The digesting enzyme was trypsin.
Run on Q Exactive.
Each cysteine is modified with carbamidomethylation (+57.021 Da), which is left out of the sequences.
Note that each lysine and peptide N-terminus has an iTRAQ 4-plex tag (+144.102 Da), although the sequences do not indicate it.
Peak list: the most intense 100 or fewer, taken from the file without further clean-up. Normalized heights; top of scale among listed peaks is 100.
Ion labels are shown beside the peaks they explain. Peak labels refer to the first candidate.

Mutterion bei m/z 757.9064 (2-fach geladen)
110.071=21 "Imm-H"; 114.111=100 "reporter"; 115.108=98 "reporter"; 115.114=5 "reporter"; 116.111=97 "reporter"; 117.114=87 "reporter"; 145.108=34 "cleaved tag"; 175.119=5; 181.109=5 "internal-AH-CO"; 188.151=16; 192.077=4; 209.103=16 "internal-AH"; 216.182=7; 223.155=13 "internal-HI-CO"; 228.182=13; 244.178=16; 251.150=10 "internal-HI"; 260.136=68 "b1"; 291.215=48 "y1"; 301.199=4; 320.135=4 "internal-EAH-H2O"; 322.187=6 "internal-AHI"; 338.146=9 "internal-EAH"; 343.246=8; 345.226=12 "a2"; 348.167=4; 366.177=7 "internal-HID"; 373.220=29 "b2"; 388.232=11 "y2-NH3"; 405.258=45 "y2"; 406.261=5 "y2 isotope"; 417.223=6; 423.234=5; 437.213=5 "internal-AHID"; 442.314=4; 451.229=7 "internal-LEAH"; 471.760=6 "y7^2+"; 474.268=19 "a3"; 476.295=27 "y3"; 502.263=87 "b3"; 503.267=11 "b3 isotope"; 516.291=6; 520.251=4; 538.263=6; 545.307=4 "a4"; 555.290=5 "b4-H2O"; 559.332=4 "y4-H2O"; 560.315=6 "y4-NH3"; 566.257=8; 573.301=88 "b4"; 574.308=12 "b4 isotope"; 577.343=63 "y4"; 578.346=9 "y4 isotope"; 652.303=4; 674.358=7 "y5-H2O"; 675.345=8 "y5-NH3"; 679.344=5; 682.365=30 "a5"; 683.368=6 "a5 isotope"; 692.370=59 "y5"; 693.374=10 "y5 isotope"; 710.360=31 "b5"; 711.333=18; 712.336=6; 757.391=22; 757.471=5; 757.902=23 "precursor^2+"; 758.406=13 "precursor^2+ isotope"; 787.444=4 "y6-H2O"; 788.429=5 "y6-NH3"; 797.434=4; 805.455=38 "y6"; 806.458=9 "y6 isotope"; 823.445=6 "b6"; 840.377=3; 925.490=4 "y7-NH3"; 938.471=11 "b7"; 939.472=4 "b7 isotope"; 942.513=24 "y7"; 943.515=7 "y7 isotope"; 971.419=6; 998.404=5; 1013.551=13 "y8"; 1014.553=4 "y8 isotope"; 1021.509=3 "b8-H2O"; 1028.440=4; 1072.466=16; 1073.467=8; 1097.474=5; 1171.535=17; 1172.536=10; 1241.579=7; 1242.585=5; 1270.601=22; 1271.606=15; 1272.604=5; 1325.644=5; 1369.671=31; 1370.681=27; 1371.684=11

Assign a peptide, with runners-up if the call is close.
DLEAHIDTANK
Reliability: very strong

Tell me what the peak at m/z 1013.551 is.
The identity of the m/z 1013.551 peak is y8: the last 8 residues (AHIDTANK), charge 1+.

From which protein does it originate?
Myosin-9 (Myh9, Q8VDD5), residues 1621 to 1631.

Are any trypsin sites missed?
No missed cleavages.

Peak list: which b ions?
b1, b2, b3, b4, b5, b6 and b7.